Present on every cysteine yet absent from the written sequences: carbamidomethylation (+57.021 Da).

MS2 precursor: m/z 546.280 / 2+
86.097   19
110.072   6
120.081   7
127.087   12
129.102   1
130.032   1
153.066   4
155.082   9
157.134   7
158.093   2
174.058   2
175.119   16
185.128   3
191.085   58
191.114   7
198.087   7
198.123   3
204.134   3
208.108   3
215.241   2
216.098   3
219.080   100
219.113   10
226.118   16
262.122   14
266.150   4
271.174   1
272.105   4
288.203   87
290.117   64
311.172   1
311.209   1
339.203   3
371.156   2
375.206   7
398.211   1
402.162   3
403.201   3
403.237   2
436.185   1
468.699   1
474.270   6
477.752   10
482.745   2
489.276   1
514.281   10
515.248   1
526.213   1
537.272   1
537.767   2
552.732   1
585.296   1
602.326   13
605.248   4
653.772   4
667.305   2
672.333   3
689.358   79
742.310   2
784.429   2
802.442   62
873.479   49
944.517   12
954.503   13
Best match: M[+15.9949]AAISQADIR (very high)
Modifications: oxidation on M1
Chemical formula: C44H78N14O16S
Theoretical neutral mass: 1090.5441 Da
Matched intensity: 85%
Protein: Transketolase (TK) (tktB, Q0RP63)
Residues: 360-369
Species: Frankia alni
Measured neutral mass: 1090.545 Da
Peak labels: 175.119 -> y1 | 288.203 -> y2 | 474.270 -> y4 | 602.326 -> y5 | 689.358 -> y6 | 802.442 -> y7 | 873.479 -> y8 | 944.517 -> y9 | 219.080 -> b2 | 290.117 -> b3 | 403.201 -> b4 | 158.093 -> y1-NH3 | 271.174 -> y2-NH3 | 585.296 -> y5-NH3 | 672.333 -> y6-NH3 | 784.429 -> y7-H2O | 155.082 -> b2-CH4SO | 226.118 -> b3-CH4SO | 272.105 -> b3-H2O | 339.203 -> b4-CH4SO | 191.085 -> a2 | 262.122 -> a3 | 375.206 -> a4 | 514.281 -> precursor-CH4SO++ | 537.272 -> precursor-H2O++ | 537.767 -> precursor-NH3++ | 157.134 -> internal AI-CO | 185.128 -> internal AI | 198.087 -> internal SQ-H2O | 216.098 -> internal SQ | 402.162 -> internal SQAD | 86.097 -> imm L/I

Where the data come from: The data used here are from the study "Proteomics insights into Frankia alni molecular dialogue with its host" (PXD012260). This sample is of Frankia alni ACN14a origin. Sample conditions: strain: ACN14a. Peptides were generated by digestion with trypsin. For these measurements the instrument was Q Exactive.